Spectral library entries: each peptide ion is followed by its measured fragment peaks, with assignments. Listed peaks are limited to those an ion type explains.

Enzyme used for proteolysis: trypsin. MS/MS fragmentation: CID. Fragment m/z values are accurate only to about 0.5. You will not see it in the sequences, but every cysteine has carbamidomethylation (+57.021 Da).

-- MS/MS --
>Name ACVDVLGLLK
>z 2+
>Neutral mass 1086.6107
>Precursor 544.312
| peak_mz | INTENSITY | ion |
| ---: | ---: | ---: |
| 232.0 | 25 | b2 |
| 260.1 | 8 | y2 |
| 331.0 | 16 | b3 |
| 430.2 | 24 | y4 |
| 431.2 | 6 | y4 isotope |
| 446.2 | 11 | b4 |
| 447.4 | 4 | b4 isotope |
| 509.0 | 34 | y9^2+ |
| 642.3 | 6 | y6 |
| 658.3 | 14 | b6 |
| 659.2 | 5 | b6 isotope |
| 757.4 | 81 | y7 |
| 758.5 | 22 | y7 isotope |
| 828.4 | 11 | b8 |
| 856.5 | 100 | y8 |
| 857.6 | 33 | y8 isotope |
| 941.4 | 10 | b9 |
| 942.5 | 4 | b9 isotope |
Confidence: confident